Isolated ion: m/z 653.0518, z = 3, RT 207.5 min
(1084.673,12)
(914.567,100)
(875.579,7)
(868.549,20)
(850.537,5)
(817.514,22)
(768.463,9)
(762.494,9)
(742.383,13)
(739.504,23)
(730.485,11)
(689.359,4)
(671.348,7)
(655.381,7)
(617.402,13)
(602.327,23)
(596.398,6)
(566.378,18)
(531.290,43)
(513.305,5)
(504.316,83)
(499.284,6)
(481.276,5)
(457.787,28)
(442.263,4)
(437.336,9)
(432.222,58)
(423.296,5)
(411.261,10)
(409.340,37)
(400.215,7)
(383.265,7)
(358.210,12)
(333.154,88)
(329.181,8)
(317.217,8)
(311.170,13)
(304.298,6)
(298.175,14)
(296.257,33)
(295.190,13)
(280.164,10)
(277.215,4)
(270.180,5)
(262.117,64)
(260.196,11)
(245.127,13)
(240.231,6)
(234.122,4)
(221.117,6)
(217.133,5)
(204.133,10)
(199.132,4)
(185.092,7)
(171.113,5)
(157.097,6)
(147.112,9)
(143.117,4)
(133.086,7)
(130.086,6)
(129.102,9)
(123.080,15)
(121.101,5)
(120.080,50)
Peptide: (+43.01)-AFAVVASALGIPSLLPFLK, confident, 99%
Elemental formula: C95H153N21O23
Theoretical neutral mass: 1956.1448 Da
Intensity explained: 72%
Cleavages seen: 15 of 18
Protein match: Splicing factor 3B subunit 1 (SF3B1, O75533)
Residues: 631-649
Neutral mass: 1956.134 Da
Residues whose order the peaks leave open: A1-F2, A8-L9, G10-I11
Identified fragments:
mz,ion
147.112,y_1
260.196,y_2
204.133,y_3(2+)
504.316,y_4
617.402,y_5
730.485,y_6
817.514,y_7
914.567,y_8
457.787,y_8(2+)
1084.673,y_10
262.117,b_2
333.154,b_3
432.222,b_4
531.290,b_5
602.327,b_6
689.359,b_7
129.102,y_1-18
130.086,y_1-17
671.348,b_7-18
742.383,b_8-18
234.122,a_2
143.117,internal-AV-28
157.097,internal-PS-28
171.113,internal-AV
185.092,internal-PS
217.133,internal-PF-28
245.127,internal-PF
270.180,internal-AVV
280.164,internal-IPS-18
298.175,internal-IPS
329.181,internal-VASA
358.210,internal-LPF
411.261,internal-IPSL
655.381,internal-PSLLPF
120.080,imm(F)

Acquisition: Organism: Homo sapiens. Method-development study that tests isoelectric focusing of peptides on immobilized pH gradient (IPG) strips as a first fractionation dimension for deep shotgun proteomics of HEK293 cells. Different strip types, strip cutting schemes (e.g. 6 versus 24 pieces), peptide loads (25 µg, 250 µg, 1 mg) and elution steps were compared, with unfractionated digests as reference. Enzyme used for proteolysis: trypsin. Acquired with HCD fragmentation.